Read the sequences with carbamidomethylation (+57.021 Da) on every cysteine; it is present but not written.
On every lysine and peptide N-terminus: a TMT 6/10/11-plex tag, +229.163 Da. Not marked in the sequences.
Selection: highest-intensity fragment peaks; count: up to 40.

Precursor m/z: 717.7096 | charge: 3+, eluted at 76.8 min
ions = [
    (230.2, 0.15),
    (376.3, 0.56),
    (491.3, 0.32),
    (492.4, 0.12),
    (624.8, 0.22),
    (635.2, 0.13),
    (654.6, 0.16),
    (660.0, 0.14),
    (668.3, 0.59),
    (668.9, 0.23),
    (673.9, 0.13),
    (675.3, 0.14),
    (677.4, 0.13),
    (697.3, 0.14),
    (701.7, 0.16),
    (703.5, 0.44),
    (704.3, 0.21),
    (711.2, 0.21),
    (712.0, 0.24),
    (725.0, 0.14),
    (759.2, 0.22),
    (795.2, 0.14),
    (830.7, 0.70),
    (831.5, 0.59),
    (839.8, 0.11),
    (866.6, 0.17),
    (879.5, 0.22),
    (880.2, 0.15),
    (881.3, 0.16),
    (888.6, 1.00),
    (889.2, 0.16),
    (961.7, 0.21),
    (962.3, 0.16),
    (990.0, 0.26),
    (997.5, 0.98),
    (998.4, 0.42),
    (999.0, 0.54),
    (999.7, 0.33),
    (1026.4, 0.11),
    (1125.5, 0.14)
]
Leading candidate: YNQPFFVTSLPDDK with a sodium ion in place of a proton (+21.982 Da); the site is not settled (fairly confident, 90%)
Precursor neutral mass: 2150.107 Da
Peak labels:
ion	m/z
y1	376.3
y2	491.3
y2 13C	492.4
b3	635.2
prec-H2O 3+	712.0
y11 2+	759.2
b12 2+	830.7
b5	879.5
y13 2+	880.2
b13 2+	888.6
y7 or b6	1026.4
b7 or y8	1125.5

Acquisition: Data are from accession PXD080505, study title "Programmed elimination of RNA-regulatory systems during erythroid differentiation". Organisms in this study: Homo sapiens and Mus musculus. Sorted reticulocytes lysed in urea, reduced/alkylated, chloroform-methanol precipitated, Trypsin/LysC digested, TMT labeled, pooled, basic pH reversed-phase fractionated (12 fractions), nanoLC on Accucore C18, Orbitrap Lumos/Ascend with FAIMS in SPS-MS3 mode. The enzyme used for digestion was trypsin. How were the ions fragmented? By CID. Fragment m/z values are accurate only to about 0.5.